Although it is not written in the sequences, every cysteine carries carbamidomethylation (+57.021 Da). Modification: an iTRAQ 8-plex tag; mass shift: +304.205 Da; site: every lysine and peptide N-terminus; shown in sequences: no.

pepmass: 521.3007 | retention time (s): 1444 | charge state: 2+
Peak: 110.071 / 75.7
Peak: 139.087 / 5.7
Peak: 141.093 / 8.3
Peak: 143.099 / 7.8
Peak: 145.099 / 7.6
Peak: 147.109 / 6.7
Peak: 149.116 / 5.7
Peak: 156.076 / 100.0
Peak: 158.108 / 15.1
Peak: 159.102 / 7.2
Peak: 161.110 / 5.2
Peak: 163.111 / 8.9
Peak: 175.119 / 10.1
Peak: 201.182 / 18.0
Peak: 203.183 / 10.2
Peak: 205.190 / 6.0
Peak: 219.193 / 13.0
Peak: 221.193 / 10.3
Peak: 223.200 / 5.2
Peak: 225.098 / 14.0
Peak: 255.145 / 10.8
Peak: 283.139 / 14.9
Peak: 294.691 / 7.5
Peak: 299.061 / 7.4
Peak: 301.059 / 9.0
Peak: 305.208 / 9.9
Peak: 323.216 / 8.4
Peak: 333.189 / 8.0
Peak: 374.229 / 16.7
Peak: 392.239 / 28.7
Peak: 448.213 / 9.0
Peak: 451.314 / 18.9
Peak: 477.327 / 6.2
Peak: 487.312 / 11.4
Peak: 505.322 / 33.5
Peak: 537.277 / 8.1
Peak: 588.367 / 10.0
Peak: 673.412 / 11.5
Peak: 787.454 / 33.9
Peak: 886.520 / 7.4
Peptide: SLPANVH 95%
Chemical formula: C39[13C]7H76N13[15N]O13
Theoretical neutral mass: 1040.5921 Da
Bonds covered: 5 of 6
Protein's organism: Penaeus vannamei
Neutral mass: 1040.587 Da
Peptide ends: one end was not made by the enzyme
Order not shown by the fragments: P3-A4
Labelled peaks:
- y(1), 156.08
- imm(H), 110.07
- b(5), 787.45
- b(2), 505.32
- b(1), 392.24
- internal PAN, 283.14
- b(4), 673.41
- b(2)-H2O, 487.31
- y(2), 255.15
- tag ion, 305.21
- y(5), 537.28
- b(6), 886.52
- a(2), 477.33

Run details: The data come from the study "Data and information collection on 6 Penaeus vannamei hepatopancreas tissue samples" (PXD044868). The sample was prepared from Penaeus vannamei. The sample: material: hepatopancreas; treatment: white spot syndrome virus infection; time: 12 h post infection. The protease used was trypsin. Instrument of acquisition: Q Exactive HF.